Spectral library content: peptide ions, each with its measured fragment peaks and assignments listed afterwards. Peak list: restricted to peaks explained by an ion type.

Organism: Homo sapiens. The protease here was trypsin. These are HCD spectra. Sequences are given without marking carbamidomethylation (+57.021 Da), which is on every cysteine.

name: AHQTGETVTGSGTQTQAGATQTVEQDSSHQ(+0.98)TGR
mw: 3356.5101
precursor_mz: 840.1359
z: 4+
mzs: [209.104, 212.103, 230.114, 333.188, 337.162, 462.233, 599.290, 624.273, 686.320, 707.310, 720.328, 725.320, 737.334, 773.352, 787.854, 806.383, 823.379, 824.390, 851.887, 887.405, 888.391, 925.433, 942.434, 951.433, 1001.960, 1016.442, 1069.487, 1145.025, 1145.481, 1217.043, 1244.548, 1345.601]
intensities: [60, 14, 48, 29, 28, 11, 14, 32, 12, 14, 13, 44, 11, 36, 42, 41, 22, 54, 100, 95, 48, 33, 21, 35, 56, 56, 26, 11, 89, 12, 35, 43]
label: ["b2", "QT-H2O internal", "QT internal", "y3", "b3", "y4", "y5", "b6", "y6", "b7-H2O", "b15-NH3^2+", "b7", "y13^2+", "y7", "y14^2+", "b8-H2O", "y15^2+", "b8", "y16^2+", "y17^2+", "y8", "b9", "y18-H2O^2+", "y18^2+", "y19^2+", "y9", "b11", "y22^2+", "y10", "y24^2+", "y11", "y12"]
Chance of being right: 99%

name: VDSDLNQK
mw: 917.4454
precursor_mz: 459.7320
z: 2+
mzs: [129.103, 130.087, 147.113, 187.108, 215.103, 258.146, 275.172, 318.094, 372.189, 389.215, 502.300, 617.326, 704.358, 801.375, 819.385]
intensities: [25, 14, 23, 56, 41, 22, 17, 15, 18, 38, 33, 18, 100, 25, 92]
label: ["y1-H2O", "y1-NH3", "y1", "a2", "b2", "y2-NH3", "y2", "DSD internal", "y3-NH3", "y3", "y4", "y5", "y6", "y7-H2O", "y7"]
Chance of being right: 99%

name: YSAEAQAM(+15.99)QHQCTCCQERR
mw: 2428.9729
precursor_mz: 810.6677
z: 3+
mzs: [136.076, 175.119, 201.087, 223.108, 233.093, 251.104, 288.120, 304.130, 585.239, 649.266, 717.790, 781.825, 823.344, 855.343, 858.861, 890.860, 922.889, 946.369, 954.886, 958.408, 990.407, 1022.929, 1054.927, 1058.448, 1090.450, 1101.965, 1133.967]
intensities: [100, 27, 22, 40, 37, 24, 15, 40, 14, 17, 27, 26, 27, 23, 55, 50, 52, 21, 36, 73, 75, 53, 39, 61, 48, 47, 37]
label: ["immonium Y", "y1", "AE internal", "a2", "b2-H2O", "b2", "SAE internal", "b3-H2O", "y8^2+", "y9^2+", "y10^2+", "y11^2+", "y12-CH4SO^2+", "y12^2+", "y13-CH4SO^2+", "y13^2+", "y14-CH4SO^2+", "y14-NH3^2+", "y14^2+", "y15-CH4SO^2+", "y15^2+", "y16-CH4SO^2+", "y16^2+", "y17-CH4SO^2+", "y17^2+", "y18-CH4SO^2+", "y18^2+"]
Chance of being right: 99%

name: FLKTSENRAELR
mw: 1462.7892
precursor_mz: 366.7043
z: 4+
mzs: [120.081, 175.119, 233.165, 288.203, 379.717, 401.886, 439.580, 444.240, 487.754, 529.273, 538.278, 602.327]
intensities: [100, 25, 6, 19, 17, 11, 11, 5, 19, 12, 88, 20]
label: ["immonium F", "y1", "a2", "y2", "y6^2+", "y10^3+", "y11^3+", "y7^2+", "y8^2+", "y9-H2O^2+", "y9^2+", "y10^2+"]
Chance of being right: 99%